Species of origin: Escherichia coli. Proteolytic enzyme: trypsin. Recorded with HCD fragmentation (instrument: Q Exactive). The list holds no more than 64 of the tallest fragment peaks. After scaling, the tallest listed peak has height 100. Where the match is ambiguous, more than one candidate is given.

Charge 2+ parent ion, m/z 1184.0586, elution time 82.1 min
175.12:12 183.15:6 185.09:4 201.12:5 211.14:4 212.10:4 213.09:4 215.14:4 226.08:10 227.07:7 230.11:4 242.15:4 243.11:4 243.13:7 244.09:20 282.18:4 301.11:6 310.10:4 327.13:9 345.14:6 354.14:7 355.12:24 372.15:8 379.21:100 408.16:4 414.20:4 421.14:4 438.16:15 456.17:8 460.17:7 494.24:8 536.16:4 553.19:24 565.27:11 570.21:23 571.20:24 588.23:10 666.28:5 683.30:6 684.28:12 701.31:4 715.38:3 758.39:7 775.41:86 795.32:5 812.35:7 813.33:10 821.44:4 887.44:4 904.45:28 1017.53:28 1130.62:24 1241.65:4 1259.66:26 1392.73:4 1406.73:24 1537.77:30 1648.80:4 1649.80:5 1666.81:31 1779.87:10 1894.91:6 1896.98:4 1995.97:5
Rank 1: QDQTDIEMFELLEPIADGFR
Reliability: almost certain
Calculated monoisotopic mass: 2366.1100 Da
Bond coverage: 16 of 19
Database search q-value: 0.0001
Protein match: Catalase-peroxidase 1 (katG1, Q7A978)
Residues: 561-580
Protein's organism: Escherichia coli
Order taken from the database: Q1-D2, P14-I15, G18-F19
Assignments: 175.12 = y1 | 183.15 = internal PI-28 | 211.14 = internal PI | 212.10 = internal QT-18 | 215.14 = internal IE-28 | 226.08 = b2-18 | 227.07 = b2-17 | 230.11 = internal QT | 243.13 = internal IE | 244.09 = b2 | 282.18 = internal PIA | 327.13 = internal DQT-18 | 345.14 = internal DQT | 354.14 = b3-18 | 355.12 = b3-17 | 372.15 = b3 | 379.21 = y3 | 408.16 = internal EMF | 456.17 = b4-17 | 460.17 = internal DQTD | 494.24 = y4 | 565.27 = y5 | 570.21 = b5-18 | 571.20 = b5-17 | 588.23 = b5 | 683.30 = b6-18 | 684.28 = b6-17 | 701.31 = b6 | 758.39 = y7-17 | 775.41 = y7 | 812.35 = b7-18 | 813.33 = b7-17 | 904.45 = y8 | 1017.53 = y9 | 1130.62 = y10 | 1241.65 = y11-18 | 1259.66 = y11 | 1406.73 = y12 | 1537.77 = y13 | 1648.80 = y14-18 | 1649.80 = y14-17 | 1666.81 = y14 | 1894.91 = y16 | 1995.97 = y17